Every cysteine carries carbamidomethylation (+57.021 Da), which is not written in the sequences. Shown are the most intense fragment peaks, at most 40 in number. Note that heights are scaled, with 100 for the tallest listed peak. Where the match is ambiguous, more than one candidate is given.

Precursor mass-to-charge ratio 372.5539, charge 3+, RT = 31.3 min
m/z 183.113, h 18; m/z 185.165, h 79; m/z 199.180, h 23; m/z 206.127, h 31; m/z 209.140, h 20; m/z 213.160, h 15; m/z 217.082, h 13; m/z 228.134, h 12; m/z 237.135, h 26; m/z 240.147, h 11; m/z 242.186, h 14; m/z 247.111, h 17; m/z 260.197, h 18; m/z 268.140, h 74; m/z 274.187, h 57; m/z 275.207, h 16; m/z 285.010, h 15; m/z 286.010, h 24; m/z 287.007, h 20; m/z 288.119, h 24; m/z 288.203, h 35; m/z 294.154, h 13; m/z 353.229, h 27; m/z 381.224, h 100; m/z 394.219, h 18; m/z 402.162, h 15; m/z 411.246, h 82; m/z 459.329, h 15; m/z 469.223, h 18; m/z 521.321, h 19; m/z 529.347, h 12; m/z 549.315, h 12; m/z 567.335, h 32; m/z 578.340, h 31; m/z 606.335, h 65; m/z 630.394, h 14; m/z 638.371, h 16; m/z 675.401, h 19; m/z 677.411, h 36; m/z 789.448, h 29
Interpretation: (pyro)-QRLPAGVHVR (confident, 99%)
Molecular formula: C49H82N18O12; Calculated monoisotopic mass: 1114.6360 Da; Precursor error: +3.5 ppm; Share of listed intensity explained: 57%; Backbone bonds with an ion: 7 of 9; Protein: Cilia- and flagella-associated protein 206 (LMXM_17_0150, E9AQZ0); Measured neutral mass: 1114.640 Da
Labelled peaks:
206.13,y3^2
209.14,int VH-28
228.13,int AGV
237.14,int VH
240.15,a2
268.14,b2
274.19,y2
294.15,int GVH
353.23,a3
381.22,b3
394.22,y3-17
411.25,y3
521.32,a5
549.32,b5
567.34,y5
578.34,a6
606.34,b6
638.37,y6

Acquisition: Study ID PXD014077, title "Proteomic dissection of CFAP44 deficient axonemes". organism=Leishmania mexicana MHOM/GT/2001/U1103. Protease for the digest: trypsin. Run on Q Exactive, fragmented with HCD.